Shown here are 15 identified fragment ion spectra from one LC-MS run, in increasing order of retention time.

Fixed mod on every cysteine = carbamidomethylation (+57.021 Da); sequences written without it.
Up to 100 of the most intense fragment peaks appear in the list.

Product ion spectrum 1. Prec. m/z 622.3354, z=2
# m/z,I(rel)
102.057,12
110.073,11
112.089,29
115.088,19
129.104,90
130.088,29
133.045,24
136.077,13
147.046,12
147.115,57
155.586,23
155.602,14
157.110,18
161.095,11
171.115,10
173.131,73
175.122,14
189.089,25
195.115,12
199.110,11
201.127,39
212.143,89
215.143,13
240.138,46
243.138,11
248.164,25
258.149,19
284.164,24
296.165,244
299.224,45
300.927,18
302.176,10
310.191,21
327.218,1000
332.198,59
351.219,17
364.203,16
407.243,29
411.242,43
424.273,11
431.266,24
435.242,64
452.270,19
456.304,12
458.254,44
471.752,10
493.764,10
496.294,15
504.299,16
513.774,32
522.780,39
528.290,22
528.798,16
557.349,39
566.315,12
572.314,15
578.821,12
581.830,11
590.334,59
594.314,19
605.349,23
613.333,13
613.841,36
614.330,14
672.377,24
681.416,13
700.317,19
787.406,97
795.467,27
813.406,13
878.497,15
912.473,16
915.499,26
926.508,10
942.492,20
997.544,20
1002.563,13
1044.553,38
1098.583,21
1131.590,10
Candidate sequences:
1. STLM(ox)NHIVGQK (confidence 0.90)
Mods: oxidation on M4
Molecular formula: C52H90N16O17S
Observed mass: 1242.656 Da
Fragment annotation: {"H immonium": 110.073, "y1-H2O": 129.104, "y1-NH3": 130.088, "y1": 147.115, "a2": 161.095, "b2": 189.089, "y2-NH3": 258.149, "b3-H2O": 284.164, "b3": 302.176, "y3": 332.198, "y4": 431.266, "y8^2": 471.752, "y9-CH4SO^2": 496.294, "y9^2": 528.290, "y10^2": 578.821, "precursor-CH4SO^2": 590.334, "precursor-H2O^2": 613.333, "y6": 681.416, "b6": 700.317, "y7": 795.467, "b7": 813.406, "y8-CH4SO": 878.497, "b8": 912.473, "y8": 942.492}

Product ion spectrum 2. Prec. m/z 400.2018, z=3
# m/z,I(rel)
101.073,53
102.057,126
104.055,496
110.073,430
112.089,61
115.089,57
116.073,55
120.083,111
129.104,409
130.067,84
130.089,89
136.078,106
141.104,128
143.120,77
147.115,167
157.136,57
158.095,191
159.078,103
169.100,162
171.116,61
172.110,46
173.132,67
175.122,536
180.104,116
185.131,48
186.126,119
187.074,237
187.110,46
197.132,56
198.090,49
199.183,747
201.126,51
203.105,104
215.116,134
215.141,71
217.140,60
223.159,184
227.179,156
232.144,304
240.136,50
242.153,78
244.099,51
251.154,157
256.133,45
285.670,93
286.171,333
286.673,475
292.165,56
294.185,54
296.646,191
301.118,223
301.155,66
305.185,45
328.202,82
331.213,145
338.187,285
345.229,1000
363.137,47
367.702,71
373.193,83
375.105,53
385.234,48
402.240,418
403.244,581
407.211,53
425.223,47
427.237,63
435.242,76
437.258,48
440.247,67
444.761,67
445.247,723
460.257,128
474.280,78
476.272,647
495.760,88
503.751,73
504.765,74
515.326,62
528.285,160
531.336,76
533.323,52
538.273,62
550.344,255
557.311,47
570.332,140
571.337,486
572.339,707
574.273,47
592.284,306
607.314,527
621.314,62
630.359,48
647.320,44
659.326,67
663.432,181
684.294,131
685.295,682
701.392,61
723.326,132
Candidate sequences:
1. KTSGAM(ox)MMLGR (confidence 0.99)
Mods: oxidation on M6
Molecular formula: C47H87N15O15S3
Observed mass: 1197.584 Da
Fragment annotation: {"M immonium": 104.055, "R-NH3 immonium": 112.089, "y1-NH3": 158.095, "y1": 175.122, "y2-NH3": 215.116, "y2": 232.144, "b6^2": 296.646, "y3-NH3": 328.202, "y3": 345.229, "int. SGAM(ox)": 363.137, "b5-H2O": 427.237, "b5": 445.247, "y4": 476.272, "b6-CH4SO": 528.285, "b6-H2O": 574.273, "b6": 592.284, "y5": 607.314, "b7-CH4SO": 659.326, "b7": 723.326}

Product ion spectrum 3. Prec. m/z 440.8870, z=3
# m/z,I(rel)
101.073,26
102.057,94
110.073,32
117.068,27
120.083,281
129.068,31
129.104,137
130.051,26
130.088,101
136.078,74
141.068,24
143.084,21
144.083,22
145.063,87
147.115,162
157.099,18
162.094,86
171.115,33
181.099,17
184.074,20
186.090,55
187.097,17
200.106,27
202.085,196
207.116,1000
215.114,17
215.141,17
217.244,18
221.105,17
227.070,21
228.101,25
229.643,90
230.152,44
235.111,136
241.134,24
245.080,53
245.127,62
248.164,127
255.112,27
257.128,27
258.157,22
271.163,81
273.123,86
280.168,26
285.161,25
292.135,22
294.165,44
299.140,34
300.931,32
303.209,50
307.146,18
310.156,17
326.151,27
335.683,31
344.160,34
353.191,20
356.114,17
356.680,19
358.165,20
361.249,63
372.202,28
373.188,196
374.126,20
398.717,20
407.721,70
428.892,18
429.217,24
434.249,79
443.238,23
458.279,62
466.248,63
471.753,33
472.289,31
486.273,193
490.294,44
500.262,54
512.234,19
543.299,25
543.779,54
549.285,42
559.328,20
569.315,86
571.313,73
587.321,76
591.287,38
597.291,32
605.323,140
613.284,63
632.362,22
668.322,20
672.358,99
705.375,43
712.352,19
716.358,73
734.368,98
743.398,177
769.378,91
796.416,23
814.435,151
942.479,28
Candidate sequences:
1. SFSGGAAATHMGVK (confidence 0.90)
Mods: none
Molecular formula: C56H89N17O18S
Observed mass: 1319.639 Da
Fragment annotation: {"int. GA-CO": 101.073, "H immonium": 110.073, "int. SG-CO": 117.068, "F immonium": 120.083, "int. GA": 129.068, "y1-H2O": 129.104, "y1-NH3": 130.088, "int. AA": 143.084, "int. SG": 145.063, "y1": 147.115, "int. GV": 157.099, "int. SGG-H2O": 184.074, "int. GGA": 186.090, "int. GAA": 200.106, "int. SGG": 202.085, "a2": 207.116, "b2": 235.111, "int. GGAA": 257.128, "int. SGGA": 273.123, "int. FSG": 292.135, "y3": 303.209, "int. ATH": 310.156, "y7^2": 372.202, "y8-H2O^2": 398.717, "y8^2": 407.721, "y4": 434.249, "y9^2": 443.238, "y10^2": 471.753, "y11^2": 500.262, "y12^2": 543.779, "y5": 571.313, "y6": 672.358, "y7": 743.398, "y8": 814.435}
Apparently also in the isolation window: TRDLTEDELTK (3+, m/z 440.90): y2 248.164, y3 361.249, b3 373.188, b4 486.273, y4 490.294, b5 587.321, y5 605.323, y6 734.368

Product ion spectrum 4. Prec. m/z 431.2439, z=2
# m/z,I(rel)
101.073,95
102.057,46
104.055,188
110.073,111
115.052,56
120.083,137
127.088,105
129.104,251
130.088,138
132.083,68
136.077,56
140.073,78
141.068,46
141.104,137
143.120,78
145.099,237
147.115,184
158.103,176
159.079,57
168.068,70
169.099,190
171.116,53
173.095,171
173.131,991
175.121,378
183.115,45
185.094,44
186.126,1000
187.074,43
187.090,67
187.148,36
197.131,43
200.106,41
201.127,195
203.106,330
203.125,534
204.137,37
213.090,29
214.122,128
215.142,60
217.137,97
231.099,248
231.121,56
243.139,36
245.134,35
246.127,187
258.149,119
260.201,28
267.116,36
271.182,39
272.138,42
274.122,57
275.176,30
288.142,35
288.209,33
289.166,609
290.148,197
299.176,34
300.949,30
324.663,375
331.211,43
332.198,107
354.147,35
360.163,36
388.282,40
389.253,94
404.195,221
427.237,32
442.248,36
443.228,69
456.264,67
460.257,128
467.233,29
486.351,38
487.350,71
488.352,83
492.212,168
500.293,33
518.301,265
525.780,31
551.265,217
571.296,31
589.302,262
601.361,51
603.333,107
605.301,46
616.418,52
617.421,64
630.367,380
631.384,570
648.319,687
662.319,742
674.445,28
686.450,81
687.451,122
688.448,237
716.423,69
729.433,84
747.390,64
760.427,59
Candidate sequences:
1. TEIETIR (confidence 0.90)
Mods: none
Molecular formula: C36H64N10O14
Observed mass: 860.473 Da
Fragment annotation: {"E immonium": 102.057, "y1": 175.121, "a2": 203.106, "b2-H2O": 213.090, "b2": 231.099, "y2-NH3": 271.182, "y2": 288.209, "y3": 389.253, "y4-H2O": 500.293, "y4": 518.301, "y5": 631.384, "y6": 760.427}

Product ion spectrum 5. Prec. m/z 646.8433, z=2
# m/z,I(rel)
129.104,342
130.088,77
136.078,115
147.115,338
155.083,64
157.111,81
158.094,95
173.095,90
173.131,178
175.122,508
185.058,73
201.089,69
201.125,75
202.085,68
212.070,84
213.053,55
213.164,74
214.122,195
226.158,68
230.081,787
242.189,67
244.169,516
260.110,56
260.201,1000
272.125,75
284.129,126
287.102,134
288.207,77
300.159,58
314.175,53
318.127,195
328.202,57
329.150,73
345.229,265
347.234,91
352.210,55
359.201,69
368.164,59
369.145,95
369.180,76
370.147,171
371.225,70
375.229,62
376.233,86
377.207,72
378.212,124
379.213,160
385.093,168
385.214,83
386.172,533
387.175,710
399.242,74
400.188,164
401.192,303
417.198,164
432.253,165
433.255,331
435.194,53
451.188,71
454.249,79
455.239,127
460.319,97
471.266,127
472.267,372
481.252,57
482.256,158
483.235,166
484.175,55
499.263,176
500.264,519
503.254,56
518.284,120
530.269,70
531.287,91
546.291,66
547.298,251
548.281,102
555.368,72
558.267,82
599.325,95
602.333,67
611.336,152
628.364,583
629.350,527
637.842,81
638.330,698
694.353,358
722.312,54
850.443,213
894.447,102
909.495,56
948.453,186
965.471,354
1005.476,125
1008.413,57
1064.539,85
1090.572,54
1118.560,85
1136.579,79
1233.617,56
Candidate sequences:
1. RLEAEGYEGIR (confidence 0.99)
Mods: none
Molecular formula: C55H89N17O19
Observed mass: 1291.672 Da
Fragment annotation: {"Y immonium": 136.078, "y1-H2O": 157.111, "y1-NH3": 158.094, "y1": 175.122, "y2": 288.207, "y3-NH3": 328.202, "y3": 345.229, "b3": 399.242, "b5": 599.325, "precursor-H2O^2": 637.842, "precursor-NH3^2": 638.330, "y6": 694.353, "y8": 894.447, "b8": 948.453, "b9": 1005.476, "a10": 1090.572, "b10": 1118.560, "y10": 1136.579}

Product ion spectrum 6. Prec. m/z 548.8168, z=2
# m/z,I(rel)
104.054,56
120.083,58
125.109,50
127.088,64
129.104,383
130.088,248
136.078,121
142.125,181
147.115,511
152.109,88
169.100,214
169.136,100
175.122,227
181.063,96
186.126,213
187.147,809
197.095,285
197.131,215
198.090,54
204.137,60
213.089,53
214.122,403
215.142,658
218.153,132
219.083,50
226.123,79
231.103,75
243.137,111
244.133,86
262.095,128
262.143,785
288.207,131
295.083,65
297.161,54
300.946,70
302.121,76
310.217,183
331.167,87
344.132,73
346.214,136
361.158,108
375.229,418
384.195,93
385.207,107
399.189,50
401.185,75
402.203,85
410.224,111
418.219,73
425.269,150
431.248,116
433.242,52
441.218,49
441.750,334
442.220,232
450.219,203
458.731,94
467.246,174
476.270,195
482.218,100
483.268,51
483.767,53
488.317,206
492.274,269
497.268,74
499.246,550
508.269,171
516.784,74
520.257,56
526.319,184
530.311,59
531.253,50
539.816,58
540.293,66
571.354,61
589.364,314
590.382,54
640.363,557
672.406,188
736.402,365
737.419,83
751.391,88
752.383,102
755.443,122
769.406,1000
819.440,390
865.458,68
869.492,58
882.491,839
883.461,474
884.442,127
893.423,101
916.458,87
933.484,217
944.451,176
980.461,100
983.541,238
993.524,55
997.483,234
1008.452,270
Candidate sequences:
1. LTIENTHLR (confidence 0.99)
Mods: none
Molecular formula: C47H81N15O15
Observed mass: 1095.619 Da
Fragment annotation: {"y1": 175.122, "a2": 187.147, "b2-H2O": 197.131, "b2": 215.142, "y2": 288.207, "b3-H2O": 310.217, "y6^2": 385.207, "y3": 425.269, "y7-NH3^2": 433.242, "y7^2": 441.750, "y8-H2O^2": 483.268, "y8-H2O^2+i": 483.767, "y8^2": 492.274, "y4": 526.319, "precursor-H2O^2": 539.816, "y5": 640.363, "y6-H2O": 751.391, "y6-NH3": 752.383, "y6": 769.406, "y7-NH3": 865.458, "y7": 882.491, "y8": 983.541}
Apparently also in the isolation window: VNM(ox)M(ox)TLLDK (2+, m/z 548.78): y1 147.115, b2 214.122, y2 262.143, b3 361.158, y3 375.229, y4 488.317, y5 589.364, y6 736.402, y8 997.483

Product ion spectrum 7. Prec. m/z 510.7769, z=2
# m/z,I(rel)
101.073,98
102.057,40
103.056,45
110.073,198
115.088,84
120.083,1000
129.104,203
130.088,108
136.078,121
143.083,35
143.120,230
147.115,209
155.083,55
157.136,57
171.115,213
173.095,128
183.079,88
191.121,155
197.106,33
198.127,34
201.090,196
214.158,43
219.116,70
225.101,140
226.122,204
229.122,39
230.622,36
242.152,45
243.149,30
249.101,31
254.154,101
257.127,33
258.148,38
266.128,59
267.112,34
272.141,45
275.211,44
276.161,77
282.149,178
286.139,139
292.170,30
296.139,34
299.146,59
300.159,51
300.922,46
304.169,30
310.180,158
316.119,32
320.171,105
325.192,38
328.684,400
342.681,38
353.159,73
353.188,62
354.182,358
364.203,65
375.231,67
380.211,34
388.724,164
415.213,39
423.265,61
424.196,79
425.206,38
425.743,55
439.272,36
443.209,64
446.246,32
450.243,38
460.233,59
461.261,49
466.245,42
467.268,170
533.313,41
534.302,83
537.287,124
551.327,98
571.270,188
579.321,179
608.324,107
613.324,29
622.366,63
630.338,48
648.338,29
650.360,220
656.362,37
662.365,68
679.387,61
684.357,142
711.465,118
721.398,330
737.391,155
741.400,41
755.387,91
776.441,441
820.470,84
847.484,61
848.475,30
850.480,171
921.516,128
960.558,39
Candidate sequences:
1. EAVAAGFVEK (confidence 0.99)
Mods: none
Molecular formula: C46H73N11O15
Observed mass: 1019.539 Da
Fragment annotation: {"a1": 102.057, "F immonium": 120.083, "y1-H2O": 129.104, "y1-NH3": 130.088, "y1": 147.115, "a2": 173.095, "b2-H2O": 183.079, "b2": 201.090, "int. AVA": 242.152, "y2-H2O": 258.148, "y2": 276.161, "b3-H2O": 282.149, "b3": 300.159, "int. GFV": 304.169, "b4-H2O": 353.188, "y3": 375.231, "y5": 579.321, "y6": 650.360, "y7": 721.398, "y8": 820.470}
Apparently also in the isolation window: VALDEAFKK (2+, m/z 510.80): b2 171.115, y2 275.211, y5 622.366, y6 737.391, y7 850.480, y8 921.516

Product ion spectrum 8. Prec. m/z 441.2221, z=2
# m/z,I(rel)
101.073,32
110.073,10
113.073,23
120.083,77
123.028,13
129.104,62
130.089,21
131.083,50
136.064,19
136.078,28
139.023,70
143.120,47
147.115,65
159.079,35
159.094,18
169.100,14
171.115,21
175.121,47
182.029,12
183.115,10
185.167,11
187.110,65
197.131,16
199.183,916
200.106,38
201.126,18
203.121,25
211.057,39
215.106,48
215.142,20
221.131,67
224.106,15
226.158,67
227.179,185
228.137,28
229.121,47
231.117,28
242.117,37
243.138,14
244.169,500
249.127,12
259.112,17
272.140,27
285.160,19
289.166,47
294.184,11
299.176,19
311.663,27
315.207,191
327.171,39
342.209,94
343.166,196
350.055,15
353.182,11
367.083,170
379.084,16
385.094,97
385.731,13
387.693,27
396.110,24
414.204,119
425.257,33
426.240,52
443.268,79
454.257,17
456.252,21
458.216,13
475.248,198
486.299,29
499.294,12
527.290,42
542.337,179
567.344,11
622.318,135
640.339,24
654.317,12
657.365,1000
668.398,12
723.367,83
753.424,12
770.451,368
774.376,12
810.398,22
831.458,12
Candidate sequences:
1. ASTFWNR (confidence 0.90)
Mods: none
Molecular formula: C40H56N12O11
Observed mass: 880.430 Da
Fragment annotation: {"F immonium": 120.083, "a2": 131.083, "b2": 159.079, "W immonium": 159.094, "y1": 175.121, "b3-H2O": 242.117, "y2-NH3": 272.140, "y2": 289.166, "y4^2": 311.663, "y5-H2O^2": 353.182, "y3-NH3": 458.216, "y3": 475.248, "y4": 622.318, "y5": 723.367, "y6": 810.398}

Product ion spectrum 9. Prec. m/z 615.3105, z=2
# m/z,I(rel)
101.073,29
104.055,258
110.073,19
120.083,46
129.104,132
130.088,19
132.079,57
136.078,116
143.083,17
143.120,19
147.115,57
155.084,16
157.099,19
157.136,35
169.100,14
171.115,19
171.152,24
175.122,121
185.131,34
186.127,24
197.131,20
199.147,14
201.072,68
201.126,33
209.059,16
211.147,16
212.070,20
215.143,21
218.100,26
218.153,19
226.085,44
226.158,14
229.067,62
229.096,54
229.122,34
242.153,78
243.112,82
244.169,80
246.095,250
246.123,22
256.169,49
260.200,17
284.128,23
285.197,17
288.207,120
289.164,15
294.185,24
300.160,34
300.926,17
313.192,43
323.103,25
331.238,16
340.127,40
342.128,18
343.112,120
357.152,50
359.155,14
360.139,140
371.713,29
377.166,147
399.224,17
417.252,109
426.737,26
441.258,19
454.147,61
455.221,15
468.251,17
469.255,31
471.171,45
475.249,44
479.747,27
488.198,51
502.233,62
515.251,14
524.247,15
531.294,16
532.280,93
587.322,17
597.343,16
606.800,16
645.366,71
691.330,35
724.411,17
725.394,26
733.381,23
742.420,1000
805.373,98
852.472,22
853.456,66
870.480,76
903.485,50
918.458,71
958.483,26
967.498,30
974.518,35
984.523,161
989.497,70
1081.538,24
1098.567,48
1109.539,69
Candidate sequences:
1. MNNQPLDELR (confidence 0.99)
Mods: none
Molecular formula: C50H84N16O18S
Observed mass: 1228.606 Da
Fragment annotation: {"Q immonium": 101.073, "M immonium": 104.055, "y1": 175.122, "int. LD-CO": 201.126, "int. PL": 211.147, "a2": 218.100, "b2-NH3": 229.067, "int. NN": 229.096, "int. LD": 229.122, "int. NQ": 243.112, "b2": 246.095, "y2": 288.207, "b3-H2O": 342.128, "b3-NH3": 343.112, "b3": 360.139, "y6^2": 371.713, "y3": 417.252, "y7-H2O^2": 426.737, "int. PLDE": 455.221, "b4-NH3": 471.171, "b4": 488.198, "y4-NH3": 515.251, "y4": 532.280, "precursor-NH3^2": 606.800, "y5": 645.366, "y6-H2O": 724.411, "y6-NH3": 725.394, "y6": 742.420, "y7-H2O": 852.472, "y7-NH3": 853.456, "y7": 870.480, "y8-NH3": 967.498, "y8": 984.523, "y9-NH3": 1081.538, "y9": 1098.567}

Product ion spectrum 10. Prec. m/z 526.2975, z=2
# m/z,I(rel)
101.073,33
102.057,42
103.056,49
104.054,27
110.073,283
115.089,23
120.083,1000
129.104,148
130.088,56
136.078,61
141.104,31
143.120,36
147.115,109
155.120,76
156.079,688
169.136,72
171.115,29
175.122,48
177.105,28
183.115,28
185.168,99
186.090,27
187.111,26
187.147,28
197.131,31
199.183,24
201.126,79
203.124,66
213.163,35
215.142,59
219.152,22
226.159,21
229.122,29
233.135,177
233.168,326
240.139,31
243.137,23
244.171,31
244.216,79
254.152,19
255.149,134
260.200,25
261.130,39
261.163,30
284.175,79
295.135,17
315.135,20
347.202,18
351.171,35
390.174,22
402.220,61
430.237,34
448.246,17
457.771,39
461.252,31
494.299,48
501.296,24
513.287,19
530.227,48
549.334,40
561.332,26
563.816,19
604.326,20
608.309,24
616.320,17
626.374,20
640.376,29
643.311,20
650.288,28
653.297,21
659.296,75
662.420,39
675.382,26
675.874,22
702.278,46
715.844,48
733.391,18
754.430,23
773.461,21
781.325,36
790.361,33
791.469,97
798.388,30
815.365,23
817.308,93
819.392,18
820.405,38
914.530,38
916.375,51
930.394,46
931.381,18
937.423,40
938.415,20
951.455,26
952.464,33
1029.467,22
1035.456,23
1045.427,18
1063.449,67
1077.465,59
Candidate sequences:
1. M(ox)IEISTTIK (confidence 0.90)
Mods: oxidation on M1
Molecular formula: C45H82N10O16S
Observed mass: 1050.580 Da
Fragment annotation: {"E immonium": 102.057, "M immonium": 104.054, "y1-H2O": 129.104, "y1-NH3": 130.088, "y1": 147.115, "b2-CH4SO": 197.131, "a2": 233.135, "y2": 260.200, "b2": 261.130, "b3": 390.174, "precursor-CH4SO^2": 494.299, "y5": 549.334, "y6": 662.420, "y7": 791.469}

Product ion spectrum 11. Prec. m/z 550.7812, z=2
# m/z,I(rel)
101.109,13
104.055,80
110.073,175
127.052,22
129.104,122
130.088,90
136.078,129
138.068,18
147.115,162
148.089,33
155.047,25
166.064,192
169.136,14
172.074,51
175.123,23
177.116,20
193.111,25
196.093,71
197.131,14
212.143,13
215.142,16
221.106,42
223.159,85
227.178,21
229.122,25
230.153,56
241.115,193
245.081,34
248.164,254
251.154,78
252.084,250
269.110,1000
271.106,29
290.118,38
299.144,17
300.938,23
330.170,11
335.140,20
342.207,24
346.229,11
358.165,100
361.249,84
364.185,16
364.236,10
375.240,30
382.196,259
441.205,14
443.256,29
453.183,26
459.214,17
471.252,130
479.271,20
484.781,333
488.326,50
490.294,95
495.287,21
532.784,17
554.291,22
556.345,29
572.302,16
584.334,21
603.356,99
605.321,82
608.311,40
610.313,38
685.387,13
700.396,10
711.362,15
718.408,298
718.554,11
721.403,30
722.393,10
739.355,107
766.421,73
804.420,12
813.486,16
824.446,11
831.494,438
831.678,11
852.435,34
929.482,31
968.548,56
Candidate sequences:
1. GNYYDISIR (confidence 0.90)
Mods: none
Molecular formula: C49H73N13O16
Observed mass: 1099.548 Da
Fragment annotation: {"Y immonium": 136.078, "b2-NH3": 155.047, "b2": 172.074, "y1": 175.123, "b3": 335.140, "y3": 375.240, "y4": 488.326, "y5": 603.356, "y6": 766.421, "y7": 929.482}
Apparently also in the isolation window: MHILDEITK (2+, m/z 550.30): y1 147.115, y2 248.164, b2 269.110, y3 361.249, b3 382.196, y4 490.294, y5 605.321, b5 610.313, y6 718.408, b6 739.355, y7 831.494, b7 852.435, y8 968.548

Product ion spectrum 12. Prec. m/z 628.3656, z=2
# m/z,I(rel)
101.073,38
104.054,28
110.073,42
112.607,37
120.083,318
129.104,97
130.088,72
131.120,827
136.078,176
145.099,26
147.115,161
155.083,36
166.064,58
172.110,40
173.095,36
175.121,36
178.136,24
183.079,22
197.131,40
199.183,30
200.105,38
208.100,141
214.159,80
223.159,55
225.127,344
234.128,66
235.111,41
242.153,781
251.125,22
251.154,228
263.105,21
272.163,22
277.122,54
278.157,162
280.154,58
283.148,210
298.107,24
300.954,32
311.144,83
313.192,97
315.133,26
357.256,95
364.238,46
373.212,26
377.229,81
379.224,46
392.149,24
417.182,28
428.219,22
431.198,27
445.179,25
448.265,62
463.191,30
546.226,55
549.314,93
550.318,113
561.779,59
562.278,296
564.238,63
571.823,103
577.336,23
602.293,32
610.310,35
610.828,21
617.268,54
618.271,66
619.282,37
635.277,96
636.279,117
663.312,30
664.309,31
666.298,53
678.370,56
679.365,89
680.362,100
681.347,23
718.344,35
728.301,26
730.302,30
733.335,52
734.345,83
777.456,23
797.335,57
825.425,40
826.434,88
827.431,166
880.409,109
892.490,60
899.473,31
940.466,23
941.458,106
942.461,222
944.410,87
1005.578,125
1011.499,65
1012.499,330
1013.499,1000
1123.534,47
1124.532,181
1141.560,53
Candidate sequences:
1. LHLDSIGYPIK (confidence 0.90)
Mods: none
Molecular formula: C59H94N14O16
Observed mass: 1254.717 Da
Fragment annotation: {"H immonium": 110.073, "y1-H2O": 129.104, "y1-NH3": 130.088, "Y immonium": 136.078, "y1": 147.115, "a2": 223.159, "b2": 251.154, "y3": 357.256, "b3": 364.238, "y10^2": 571.823, "y5": 577.336, "y7": 777.456, "y8": 892.490, "b8": 899.473, "y9": 1005.578}
Apparently also in the isolation window: LQADFETAVMK (2+, m/z 626.82): b2 242.153, y2 278.157, b3 313.192, y3 377.229, b4 428.219, y4 448.265, y5 549.314, y7 825.425, y9 1011.499

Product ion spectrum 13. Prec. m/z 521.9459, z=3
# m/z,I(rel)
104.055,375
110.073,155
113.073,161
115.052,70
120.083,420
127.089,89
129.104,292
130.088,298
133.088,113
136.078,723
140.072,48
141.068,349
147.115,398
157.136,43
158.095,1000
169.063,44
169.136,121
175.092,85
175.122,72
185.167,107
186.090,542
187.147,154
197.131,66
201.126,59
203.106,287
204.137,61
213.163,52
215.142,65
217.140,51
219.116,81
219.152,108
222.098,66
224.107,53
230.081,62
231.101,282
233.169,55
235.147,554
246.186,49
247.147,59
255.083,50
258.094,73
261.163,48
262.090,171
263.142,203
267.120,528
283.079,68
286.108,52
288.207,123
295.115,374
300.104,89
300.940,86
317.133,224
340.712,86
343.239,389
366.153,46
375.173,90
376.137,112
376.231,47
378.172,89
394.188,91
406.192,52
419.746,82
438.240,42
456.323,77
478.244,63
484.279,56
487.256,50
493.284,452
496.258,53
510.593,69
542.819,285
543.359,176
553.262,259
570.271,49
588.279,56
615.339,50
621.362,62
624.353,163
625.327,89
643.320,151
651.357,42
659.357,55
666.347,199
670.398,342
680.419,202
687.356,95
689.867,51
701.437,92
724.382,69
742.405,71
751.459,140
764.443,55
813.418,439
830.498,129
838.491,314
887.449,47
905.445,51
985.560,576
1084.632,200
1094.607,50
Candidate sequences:
1. NAMYVFSAHSLPVK (confidence 0.99)
Mods: none
Molecular formula: C72H110N18O19S
Observed mass: 1562.816 Da
Fragment annotation: {"M immonium": 104.055, "H immonium": 110.073, "F immonium": 120.083, "y1-H2O": 129.104, "y1-NH3": 130.088, "Y immonium": 136.078, "y1": 147.115, "a2": 158.095, "b2-NH3": 169.063, "int. PV-CO": 169.136, "b2": 186.090, "int. PV": 197.131, "int. SL": 201.126, "int. VF-CO": 219.152, "int. YV-CO": 235.147, "y2": 246.186, "int. VF": 247.147, "int. YV": 263.142, "int. MY-CO": 267.120, "int. MY": 295.115, "b3-NH3": 300.104, "b3": 317.133, "y6^2": 340.712, "y3": 343.239, "int. AMY": 366.153, "y7^2": 376.231, "int. MYV": 394.188, "y8^2": 419.746, "y4": 456.323, "y9-H2O^2": 484.279, "y9^2": 493.284, "y10^2": 542.819, "y5": 543.359, "y11^2": 624.353, "y6": 680.419, "y12^2": 689.867, "y7": 751.459, "y8": 838.491, "y9": 985.560, "y10": 1084.632}

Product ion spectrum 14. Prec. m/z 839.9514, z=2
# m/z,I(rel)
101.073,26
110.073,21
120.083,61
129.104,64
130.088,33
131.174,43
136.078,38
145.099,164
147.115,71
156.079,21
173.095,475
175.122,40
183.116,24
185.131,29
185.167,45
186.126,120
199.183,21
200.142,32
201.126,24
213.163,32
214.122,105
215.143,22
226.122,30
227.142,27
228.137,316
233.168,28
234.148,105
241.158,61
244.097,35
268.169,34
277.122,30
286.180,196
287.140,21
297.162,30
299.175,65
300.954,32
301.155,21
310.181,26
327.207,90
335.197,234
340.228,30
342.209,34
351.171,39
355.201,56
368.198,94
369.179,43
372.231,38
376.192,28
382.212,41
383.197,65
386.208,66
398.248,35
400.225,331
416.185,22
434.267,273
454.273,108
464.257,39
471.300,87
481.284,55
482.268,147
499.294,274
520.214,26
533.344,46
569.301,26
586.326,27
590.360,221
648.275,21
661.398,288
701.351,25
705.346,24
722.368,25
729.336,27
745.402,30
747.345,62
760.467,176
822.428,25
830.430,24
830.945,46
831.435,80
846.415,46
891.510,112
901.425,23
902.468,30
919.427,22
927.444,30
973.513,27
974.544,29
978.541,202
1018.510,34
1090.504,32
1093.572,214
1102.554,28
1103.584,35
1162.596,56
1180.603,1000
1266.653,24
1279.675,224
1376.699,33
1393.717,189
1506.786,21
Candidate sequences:
1. TALNVSDSMVAGVVTSK (confidence 0.99)
Mods: none
Molecular formula: C70H123N19O26S
Observed mass: 1677.888 Da
Fragment annotation: {"y1-H2O": 129.104, "y1-NH3": 130.088, "a2": 145.099, "y1": 147.115, "b2": 173.095, "int. VT-H2O": 183.116, "int. AL": 185.131, "int. NV-CO": 186.126, "int. LN-CO": 200.142, "int. VT": 201.126, "int. NV": 214.122, "int. LN": 228.137, "y2": 234.148, "b3-H2O": 268.169, "b3": 286.180, "int. ALN": 299.175, "int. NVS": 301.155, "int. LNV": 327.207, "y3": 335.197, "a4": 372.231, "b4-H2O": 382.212, "b4-NH3": 383.197, "int. ALNV": 398.248, "b4": 400.225, "int. NVSD": 416.185, "y4": 434.267, "a5": 471.300, "b5-H2O": 481.284, "b5-NH3": 482.268, "b5": 499.294, "b6-NH3": 569.301, "b6": 586.326, "y6": 590.360, "y7": 661.398, "b7": 701.351, "y8": 760.467, "precursor-H2O^2": 830.945, "precursor-NH3^2": 831.435, "y9": 891.510, "b9-H2O": 901.425, "b9": 919.427, "y10": 978.541, "b10": 1018.510, "y11": 1093.572, "y12-H2O": 1162.596, "y12": 1180.603, "y13": 1279.675, "y14-NH3": 1376.699, "y14": 1393.717}

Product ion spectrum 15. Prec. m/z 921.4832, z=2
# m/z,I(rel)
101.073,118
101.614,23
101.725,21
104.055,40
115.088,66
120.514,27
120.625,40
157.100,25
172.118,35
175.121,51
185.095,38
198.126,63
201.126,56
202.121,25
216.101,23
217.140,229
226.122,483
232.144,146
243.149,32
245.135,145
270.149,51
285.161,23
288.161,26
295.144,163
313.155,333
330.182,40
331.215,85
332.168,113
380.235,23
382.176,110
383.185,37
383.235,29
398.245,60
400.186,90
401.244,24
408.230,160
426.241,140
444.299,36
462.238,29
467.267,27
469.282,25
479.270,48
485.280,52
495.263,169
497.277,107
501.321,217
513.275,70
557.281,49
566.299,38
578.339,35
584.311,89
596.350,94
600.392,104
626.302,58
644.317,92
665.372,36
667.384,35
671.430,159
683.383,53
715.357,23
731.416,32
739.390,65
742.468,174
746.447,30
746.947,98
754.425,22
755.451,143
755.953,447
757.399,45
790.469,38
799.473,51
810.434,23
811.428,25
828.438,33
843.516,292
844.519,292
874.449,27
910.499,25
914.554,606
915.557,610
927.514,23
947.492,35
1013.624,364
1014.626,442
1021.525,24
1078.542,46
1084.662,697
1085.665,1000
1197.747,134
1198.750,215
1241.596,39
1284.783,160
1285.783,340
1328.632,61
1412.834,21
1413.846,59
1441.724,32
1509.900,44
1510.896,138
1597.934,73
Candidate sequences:
1. LSSILSYMTDGVIATDR (confidence 0.90)
Mods: none
Molecular formula: C79H132N20O28S
Observed mass: 1840.952 Da
Fragment annotation: {"M immonium": 104.055, "y1": 175.121, "b2": 201.126, "b3-H2O": 270.149, "b3": 288.161, "b4-H2O": 383.235, "b4": 401.244, "y4": 462.238, "y7": 731.416, "y8-H2O": 828.438, "y9": 947.492, "y10": 1078.542, "y11": 1241.596, "y12": 1328.632, "y13": 1441.724}

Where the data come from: Protease for the digest: trypsin. Recorded with HCD fragmentation (instrument: Q Exactive HF-X).